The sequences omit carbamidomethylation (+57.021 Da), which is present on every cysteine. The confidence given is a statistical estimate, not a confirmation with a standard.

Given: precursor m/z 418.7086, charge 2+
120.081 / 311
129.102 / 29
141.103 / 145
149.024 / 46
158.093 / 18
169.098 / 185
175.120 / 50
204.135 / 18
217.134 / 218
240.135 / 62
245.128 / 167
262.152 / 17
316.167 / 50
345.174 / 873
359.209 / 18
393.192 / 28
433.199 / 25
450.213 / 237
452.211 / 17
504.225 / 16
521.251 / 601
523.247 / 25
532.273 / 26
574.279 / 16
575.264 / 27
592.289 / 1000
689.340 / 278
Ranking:
1. FPAAGMSR [very strong]
Modified residues: none
Mass error: +1.9 ppm
Share of listed intensity explained: 95%
Bonds covered: 7 of 7
Organism: Homo sapiens
Measured neutral mass: 835.403 Da
Residues the ladder does not order: none
Identified fragments:
y1: 175.120
y2: 262.152
y3: 393.192
y4: 450.213
y5: 521.251
y6: 592.289
y7: 689.340
y7(2+): 345.174
b2: 245.128
b3: 316.167
b6: 575.264
y1-NH3: 158.093
y5-NH3: 504.225
y6-H2O: 574.279
a2: 217.134
internal-PA-CO: 141.103
internal-PA: 169.098
internal-PAA: 240.135
Imm-F: 120.081

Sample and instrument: The specimen is from Homo sapiens. For digestion, trypsin was used. For these spectra the fragmentation method was HCD.